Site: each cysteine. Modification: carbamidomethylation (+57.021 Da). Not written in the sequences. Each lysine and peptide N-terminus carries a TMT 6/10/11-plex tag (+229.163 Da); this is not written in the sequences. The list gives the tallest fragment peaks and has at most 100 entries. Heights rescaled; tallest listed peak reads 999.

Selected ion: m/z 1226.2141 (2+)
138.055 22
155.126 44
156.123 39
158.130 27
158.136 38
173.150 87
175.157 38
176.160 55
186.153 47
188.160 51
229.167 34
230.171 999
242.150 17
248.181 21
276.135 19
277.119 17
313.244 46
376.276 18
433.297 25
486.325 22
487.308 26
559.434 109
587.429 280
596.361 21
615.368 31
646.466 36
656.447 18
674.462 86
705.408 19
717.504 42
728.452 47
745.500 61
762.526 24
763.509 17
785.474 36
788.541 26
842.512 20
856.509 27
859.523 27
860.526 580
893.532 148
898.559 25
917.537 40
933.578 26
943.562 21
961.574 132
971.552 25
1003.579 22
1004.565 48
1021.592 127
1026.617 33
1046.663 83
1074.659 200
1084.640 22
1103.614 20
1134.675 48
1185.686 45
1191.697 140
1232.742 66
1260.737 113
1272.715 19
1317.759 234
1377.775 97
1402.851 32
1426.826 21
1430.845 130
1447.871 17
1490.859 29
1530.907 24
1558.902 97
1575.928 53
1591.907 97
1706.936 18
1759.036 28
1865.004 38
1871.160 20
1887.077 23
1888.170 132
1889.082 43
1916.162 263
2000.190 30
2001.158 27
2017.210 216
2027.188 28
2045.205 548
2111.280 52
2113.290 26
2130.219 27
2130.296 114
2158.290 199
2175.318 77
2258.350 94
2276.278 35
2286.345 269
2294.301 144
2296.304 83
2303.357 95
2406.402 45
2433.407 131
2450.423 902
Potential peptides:
1. KSADTLWGIQKELQF	99%
Elemental formula: C105[13C]12H186N23[15N]3O30; Calculated mass: 2450.4142 Da; Precursor mass error: -0.2 ppm; Backbone bonds with an ion: 14 of 14; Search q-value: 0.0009; Protein match: L-lactate dehydrogenase A chain (LDHA, P00338); Position in protein: 318-332; Organism: Homo sapiens; Precursor neutral mass: 2450.414 Da; Residues whose order the peaks leave open: none
Peak annotations: y5 at 893.532 | y6 at 1021.592 | y7 at 1134.675 | y8 at 1191.697 | y9 at 1377.775 | y10 at 1490.859 | y11 at 1591.907 | y12 at 1706.936 | y14 at 1865.004 | b1 at 587.429 | b2 at 674.462 | b3 at 745.500 | b4 at 860.526 | b5 at 961.574 | b6 at 1074.659 | b7 at 1260.737 | b8 at 1317.759 | b9 at 1430.845 | b10 at 1558.902 | b11 at 1916.162 | b12 at 2045.205 | b13 at 2158.290 | b14 at 2286.345 | y2-H2O at 276.135 | y2-NH3 at 277.119 | y6-H2O at 1003.579 | y6-NH3 at 1004.565 | b2-H2O at 656.447 | b4-H2O at 842.512 | b5-H2O at 943.562 | b12-H2O at 2027.188 | a1 at 559.434 | a2 at 646.466 | a3 at 717.504 | a5 at 933.578 | a6 at 1046.663 | a7 at 1232.742 | a9 at 1402.851 | a10 at 1530.907 | a11 at 1888.170 | a12 at 2017.210 | a13 at 2130.296 | a14 at 2258.350 | int(IQ) at 242.150 | int(QK) at 486.325 | int(KE) at 487.308 | int(QKE) at 615.368 | int(IQKE) at 728.452 | whole tag at 230.171

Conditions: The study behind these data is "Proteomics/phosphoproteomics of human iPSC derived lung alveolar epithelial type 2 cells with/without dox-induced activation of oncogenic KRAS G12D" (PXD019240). The biological source of the sample is Homo sapiens. Experimental condition: strain: iPSC line with NKX2-1 GFP and SFTPC tdTomato reporters; material: iPSC-derived alveolar epithelial type 2 cells; genotype: doxycycline-inducible KRAS G12D in AAVS1; extract: whole proteome; tmt mix: doxycycline vs vehicle. Protein digestion was performed with trypsin. MS/MS acquired on Q Exactive HF-X. Where isotope peaks gave a fragment's charge, it was converted to its singly charged m/z.